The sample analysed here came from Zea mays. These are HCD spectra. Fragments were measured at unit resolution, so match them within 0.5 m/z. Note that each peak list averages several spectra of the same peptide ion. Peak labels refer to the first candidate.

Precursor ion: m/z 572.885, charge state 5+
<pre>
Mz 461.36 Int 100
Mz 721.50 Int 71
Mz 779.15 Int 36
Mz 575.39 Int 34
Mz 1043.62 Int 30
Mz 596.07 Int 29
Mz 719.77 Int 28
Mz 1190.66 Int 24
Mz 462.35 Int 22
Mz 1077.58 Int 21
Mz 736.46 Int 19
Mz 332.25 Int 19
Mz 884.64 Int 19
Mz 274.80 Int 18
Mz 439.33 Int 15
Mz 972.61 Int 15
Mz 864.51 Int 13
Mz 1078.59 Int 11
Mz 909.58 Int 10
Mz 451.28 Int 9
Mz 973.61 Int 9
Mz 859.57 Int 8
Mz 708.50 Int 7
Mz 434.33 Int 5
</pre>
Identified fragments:
| m/z | ion |
|---|---|
| 461.36 | y4 |
| 721.50 | y6 +FI |
| 972.61 | y8 +NH |
| 1043.62 | y9 +A |
| 1190.66 | y10 +F |
| 596.07 | y10++ |
| 779.15 | y13++ +TQH |
| 439.33 | b4 |
| 332.25 | b6++ +HS |
| 1077.58 | b10 |
| 909.58 | b16++ |
| 462.35 | y4 iso1 |
| 973.61 | y8 iso1 |
| 1078.59 | b10 iso1 |
Peptide: PMIPHSEDAVQVTQHFANHFISQAR
ID confidence: 90%
Next best: -
Mods: none | Formula: C126H190N38O37S | Calculated monoisotopic mass: 2859.3875 Da | Share of listed intensity explained: 72%